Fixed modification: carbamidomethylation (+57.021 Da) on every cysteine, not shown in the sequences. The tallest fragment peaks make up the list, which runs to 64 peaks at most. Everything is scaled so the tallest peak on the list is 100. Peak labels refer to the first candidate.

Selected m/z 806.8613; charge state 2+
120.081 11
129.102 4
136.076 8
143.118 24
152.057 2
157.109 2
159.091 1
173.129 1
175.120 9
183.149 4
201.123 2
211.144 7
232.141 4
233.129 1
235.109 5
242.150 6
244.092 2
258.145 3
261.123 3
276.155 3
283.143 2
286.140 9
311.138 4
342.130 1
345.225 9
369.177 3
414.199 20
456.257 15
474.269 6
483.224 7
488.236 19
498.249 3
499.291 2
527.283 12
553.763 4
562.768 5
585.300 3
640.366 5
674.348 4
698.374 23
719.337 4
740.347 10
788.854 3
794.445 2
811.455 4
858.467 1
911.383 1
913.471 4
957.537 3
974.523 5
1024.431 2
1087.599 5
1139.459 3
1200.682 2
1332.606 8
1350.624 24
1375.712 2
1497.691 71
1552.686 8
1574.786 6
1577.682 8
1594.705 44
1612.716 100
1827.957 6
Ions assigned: 120.081 = imm F; 157.109 = y(1)-H2O; 175.120 = y(1); 232.141 = y(2); 235.109 = a(2); 345.225 = y(3); 456.257 = y(4)-H2O; 474.269 = y(4); 585.300 = y(5)-H2O; 674.348 = y(6); 740.347 = y(13)-H2O^2; 858.467 = y(8); 957.537 = y(9); 1139.459 = b(10); 1332.606 = y(12)-H2O; 1350.624 = y(12); 1497.691 = y(13); 1612.716 = prec
Peptide call: DFPEEVAIAEELGR and a calcium ion in place of two protons (+37.947 Da), position not fixed by the fragments (90%)
Protein: Pro-glucagon (Gcg, P55095)
Species: Mus musculus

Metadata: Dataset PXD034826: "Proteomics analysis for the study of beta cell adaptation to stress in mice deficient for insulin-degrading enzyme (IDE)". Origin (species): Mus musculus. Sample details: strain: NOD; material: pancreatic islets. For digestion, trypsin was used. Which instrument? timsTOF. Charge deconvolution was applied to those fragments whose charge was readable.